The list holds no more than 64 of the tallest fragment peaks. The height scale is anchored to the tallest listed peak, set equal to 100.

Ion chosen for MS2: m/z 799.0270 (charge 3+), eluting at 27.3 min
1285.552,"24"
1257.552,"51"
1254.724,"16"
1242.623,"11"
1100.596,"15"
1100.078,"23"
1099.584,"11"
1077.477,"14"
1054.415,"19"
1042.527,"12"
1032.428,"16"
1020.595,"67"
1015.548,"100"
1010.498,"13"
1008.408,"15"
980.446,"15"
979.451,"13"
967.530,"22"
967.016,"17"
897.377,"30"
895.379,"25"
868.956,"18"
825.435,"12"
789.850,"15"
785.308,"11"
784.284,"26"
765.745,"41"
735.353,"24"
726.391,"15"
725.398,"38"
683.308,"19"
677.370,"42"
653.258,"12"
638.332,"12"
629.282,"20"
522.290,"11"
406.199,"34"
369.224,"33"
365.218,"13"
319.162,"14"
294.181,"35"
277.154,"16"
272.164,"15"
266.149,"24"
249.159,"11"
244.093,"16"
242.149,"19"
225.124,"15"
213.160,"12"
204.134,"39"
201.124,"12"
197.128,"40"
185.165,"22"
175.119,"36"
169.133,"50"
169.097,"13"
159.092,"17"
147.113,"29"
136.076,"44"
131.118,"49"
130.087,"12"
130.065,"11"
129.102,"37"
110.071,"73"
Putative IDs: {"LQN[+0.9840]GDLDHMIPQHC[+57.0215]SSELDGK": "80%", "none of these": "20%"}
Ions assigned: 110.071 -> imm H | 129.102 -> y1-18 | 130.087 -> y1-17 | 147.113 -> y1 | 204.134 -> y2 | 225.124 -> b2-17 | 242.149 -> b2 | 319.162 -> y3 | 629.282 -> y11(2+) | 735.353 -> y7 | 895.379 -> y8 | 1008.408 -> b9-17 | 1032.428 -> y9 | 1077.477 -> y19(2+) | 1257.552 -> y11

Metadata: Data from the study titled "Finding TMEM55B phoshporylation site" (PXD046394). Species of origin: Homo sapiens. Sample conditions: strain: U2OS; material: cells; genotype: TMEM55B wild type-GFP expression (adenovirus); extract: GFP pull-down, gel band, chymotrypsin digest. The mass spectrometer used was Orbitrap Fusion Lumos, with HCD as the fragmentation method.